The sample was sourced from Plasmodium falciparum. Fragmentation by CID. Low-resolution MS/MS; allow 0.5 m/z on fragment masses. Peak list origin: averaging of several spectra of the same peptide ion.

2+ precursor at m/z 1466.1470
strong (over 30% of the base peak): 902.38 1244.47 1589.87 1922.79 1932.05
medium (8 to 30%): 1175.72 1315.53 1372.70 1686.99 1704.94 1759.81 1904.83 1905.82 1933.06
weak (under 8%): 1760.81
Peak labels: b7-98 902.38, y11 1175.72, b10-98 1244.47, b11-98 1315.53, b12-98 or y13-18 1372.70, y16 1589.87, y17-18 1686.99, y17 1704.94, b16-98 1759.81, b16-98 M+1 1760.81, b17-98 1922.79, y19 1932.05, y19 M+1 1933.06
ID: [Acetyl]-S[Phospho]DHEMYDNIDAGASQTYPVQAGAIKK
Conf.: high
Close rivals: none close
Elemental formula: C122H188N33O47PS; Theoretical neutral mass: 2930.2794 Da; Intensity explained: 93%; Stretches of unproven order: S1-D7, N8-I9, A11-Q15, T16-K26